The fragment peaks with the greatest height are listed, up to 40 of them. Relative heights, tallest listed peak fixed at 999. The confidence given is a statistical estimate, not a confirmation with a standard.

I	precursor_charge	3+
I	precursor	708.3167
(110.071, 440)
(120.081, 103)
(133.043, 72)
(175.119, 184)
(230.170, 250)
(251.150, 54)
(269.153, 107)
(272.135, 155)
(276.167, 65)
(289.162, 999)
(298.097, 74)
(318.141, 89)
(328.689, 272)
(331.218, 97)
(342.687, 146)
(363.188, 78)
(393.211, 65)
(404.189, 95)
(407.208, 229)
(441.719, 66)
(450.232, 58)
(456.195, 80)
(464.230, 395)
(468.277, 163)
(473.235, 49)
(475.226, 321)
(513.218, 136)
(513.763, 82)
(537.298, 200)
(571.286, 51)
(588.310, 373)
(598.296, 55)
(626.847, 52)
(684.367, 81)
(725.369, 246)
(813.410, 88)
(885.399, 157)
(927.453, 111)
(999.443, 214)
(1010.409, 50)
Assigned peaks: y1 +R = 175.119, y2 +N = 289.162, y3 +D = 404.189, y4 +A = 475.226, y5 +L = 588.310, y6 +H = 725.369, y6++ = 363.188, y7 +C[Carbamidomethyl] = 885.399, y8 +N = 999.443, b1 +[TMT6plex]-T = 331.218, b2 +H = 468.277, b3++ +S[Phospho] = 318.141, b5++ +FE = 456.195, b6++ +N = 513.218, y2-NH3 = 272.135, y5-NH3 = 571.286, b3-H3PO4 = 537.298, b3-H3PO4++ = 269.153, b4-H3PO4 = 684.367, b4-H3PO4++ = 342.687, b5-H3PO4 = 813.410, b5-H3PO4++ = 407.208, b6-H3PO4 = 927.453, b6-H3PO4++ = 464.230, b7-H3PO4++ = 513.763, HL internal = 251.150, C[Carbamidomethyl]H internal = 298.097, immonium H = 110.071, immonium F = 120.081, immonium C(cam) = 133.043, tag ion = 230.170
Best candidate: [TMT6plex]-THS[Phospho]FENVNC[Carbamidomethyl]HLADNR (0.98)
Mods: a TMT 6/10/11-plex tag on the N-terminus, phosphorylation on S3 and carbamidomethylation on C9
Chemical formula: C82[13C]4H133N27[15N]O31PS
Share of listed intensity explained: 89%
Bond coverage: 13 of 14
Protein: DENN domain containing 4C (Dennd4c, A0ABK0L1E9)
Position in protein: 1145-1159
Protein's organism: Rattus norvegicus
Precursor neutral mass: 2121.928 Da
Order not shown by the fragments: F4-E5

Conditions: Material from Rattus norvegicus was analysed. Sample conditions: strain: INS-1E; material: cell lysate; medium: Krebs-Ringer bicarbonate HEPES buffer; extract: TiO2 phosphopeptide-enriched; multiplexed conditions: high glucose 16.7 mM and low glucose 2.5 mM at 5, 30 and 60 min. Cleavage enzyme: trypsin. Acquisition was done on LTQ Orbitrap Elite.